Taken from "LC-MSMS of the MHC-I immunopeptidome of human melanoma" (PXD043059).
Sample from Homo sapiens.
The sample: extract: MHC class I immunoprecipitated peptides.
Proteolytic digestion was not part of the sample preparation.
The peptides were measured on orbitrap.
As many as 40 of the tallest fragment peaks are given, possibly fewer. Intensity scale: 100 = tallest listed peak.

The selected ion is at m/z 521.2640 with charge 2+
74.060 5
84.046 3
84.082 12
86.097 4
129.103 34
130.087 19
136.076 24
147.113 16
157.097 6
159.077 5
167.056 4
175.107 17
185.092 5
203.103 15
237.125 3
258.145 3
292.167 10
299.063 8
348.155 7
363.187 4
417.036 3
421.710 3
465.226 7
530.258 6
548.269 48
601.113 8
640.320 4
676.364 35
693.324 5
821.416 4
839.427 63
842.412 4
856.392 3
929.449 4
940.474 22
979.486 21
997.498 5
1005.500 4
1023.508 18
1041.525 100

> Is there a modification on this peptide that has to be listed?
No, none.

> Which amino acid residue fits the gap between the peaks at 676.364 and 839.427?
Gap 163.063: tyrosine (Y), residue mass 163.063.

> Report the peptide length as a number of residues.
The peptide has 10 residues.

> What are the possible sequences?
  TTYKGGASEK, 99%

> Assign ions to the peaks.
74.060,a1
84.046,imm E-H2O
84.082,imm K-NH3
129.103,y1-H2O
130.087,y1-NH3
136.076,imm Y
147.113,y1
159.077,AS internal
175.107,a2
185.092,b2-H2O
203.103,b2
237.125,y5-H2O++
258.145,y2-H2O
292.167,YK internal
348.155,b3-H2O
363.187,y3
530.258,y6-H2O
548.269,y6
676.364,y7
821.416,y8-H2O
839.427,y8
940.474,y9
1041.525,parent

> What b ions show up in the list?
b2.

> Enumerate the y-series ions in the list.
y1, y3, y6, y7, y8 and y9.